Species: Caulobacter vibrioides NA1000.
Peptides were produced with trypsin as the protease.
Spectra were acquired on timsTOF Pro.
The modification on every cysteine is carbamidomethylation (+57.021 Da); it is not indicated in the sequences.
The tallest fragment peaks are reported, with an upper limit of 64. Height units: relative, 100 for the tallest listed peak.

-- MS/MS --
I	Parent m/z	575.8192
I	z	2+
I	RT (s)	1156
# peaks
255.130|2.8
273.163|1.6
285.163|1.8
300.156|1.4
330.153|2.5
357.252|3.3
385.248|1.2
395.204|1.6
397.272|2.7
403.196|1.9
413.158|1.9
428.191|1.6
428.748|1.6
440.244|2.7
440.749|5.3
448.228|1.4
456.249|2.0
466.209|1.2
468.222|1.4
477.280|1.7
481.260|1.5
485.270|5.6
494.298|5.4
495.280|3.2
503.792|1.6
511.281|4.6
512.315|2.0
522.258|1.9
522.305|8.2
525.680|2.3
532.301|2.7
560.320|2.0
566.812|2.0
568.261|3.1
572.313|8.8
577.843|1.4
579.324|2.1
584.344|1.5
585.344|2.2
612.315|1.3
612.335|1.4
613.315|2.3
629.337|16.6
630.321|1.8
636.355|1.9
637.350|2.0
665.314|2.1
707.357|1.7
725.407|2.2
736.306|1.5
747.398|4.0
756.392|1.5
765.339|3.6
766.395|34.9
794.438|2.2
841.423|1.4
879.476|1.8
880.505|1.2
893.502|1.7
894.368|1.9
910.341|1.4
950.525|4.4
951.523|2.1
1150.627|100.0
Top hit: SLALHGGPSGVR
Estimated probability: 99%
PTMs: none; Chemical formula: C49H83N17O15; Mass error: -1.4 ppm; Explained intensity: 65%; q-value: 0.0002; Protein's organism: Caulobacter vibrioides; Order taken from the database: P8-R12
Ion assignments:
  572.313 y6
  629.337 y7
  766.395 y8
  879.476 y9
  440.244 y9^2+
  950.525 y10
  532.301 y11^2+
  385.248 b4
  522.305 b5
  579.324 b6
  636.355 b7
  612.315 y7-17
  357.252 a4
  566.812 precursor-18^2+
  1150.627 precursor
  951.523 y10 isotope